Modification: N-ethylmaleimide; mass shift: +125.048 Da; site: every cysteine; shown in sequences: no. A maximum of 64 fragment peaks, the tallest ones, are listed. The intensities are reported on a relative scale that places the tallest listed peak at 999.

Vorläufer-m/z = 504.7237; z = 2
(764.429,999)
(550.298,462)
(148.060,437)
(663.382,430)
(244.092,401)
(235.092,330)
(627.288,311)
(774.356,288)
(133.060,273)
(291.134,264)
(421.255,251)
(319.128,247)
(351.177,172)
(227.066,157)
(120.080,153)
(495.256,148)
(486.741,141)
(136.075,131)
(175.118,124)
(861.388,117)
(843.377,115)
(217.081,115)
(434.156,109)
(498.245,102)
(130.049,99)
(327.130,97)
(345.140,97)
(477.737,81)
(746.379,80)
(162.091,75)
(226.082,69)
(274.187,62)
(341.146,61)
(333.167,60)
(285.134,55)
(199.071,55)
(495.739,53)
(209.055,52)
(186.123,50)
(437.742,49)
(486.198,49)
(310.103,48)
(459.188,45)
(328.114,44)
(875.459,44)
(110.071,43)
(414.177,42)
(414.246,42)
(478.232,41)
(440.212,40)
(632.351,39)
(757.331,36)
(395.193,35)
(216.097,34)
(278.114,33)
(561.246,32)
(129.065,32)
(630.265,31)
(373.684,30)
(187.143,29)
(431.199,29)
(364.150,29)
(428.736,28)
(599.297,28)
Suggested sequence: NVHFQ(+0.98)FSE
Match probability: 99%
Other candidates: n/a
Elemental formula: C46H61N11O15
Monoisotopic mass: 1007.4349 Da
Mass error: -2.0 ppm
Matched intensity: 31%
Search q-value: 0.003
Assignments:
mz,ion
148.06,y1+
235.09,y2+
351.18,b3+
498.25,b4+
627.29,b5+
774.36,b6+
861.39,b7+
431.20,b7++
130.05,y1-H2O+
217.08,y2-H2O+
364.15,y3-H2O+
333.17,b3-H2O+
757.33,b6-NH3+
843.38,b7-H2O+
186.12,a2+
599.30,a5+
414.18,HFQ(+0.98) internal
561.25,HFQ(+0.98)F internal
110.07,immonium H
120.08,immonium F

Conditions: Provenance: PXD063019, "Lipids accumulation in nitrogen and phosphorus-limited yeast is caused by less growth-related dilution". Species listed for the study: Yarrowia lipolytica and Rhodotorula toruloides. Sample conditions: strain: IFO0880; material: cells; method: label-free data-dependent acquisition, Orbitrap Fusion Lumos. Digestion protease: trypsin. Peptides were fragmented with HCD.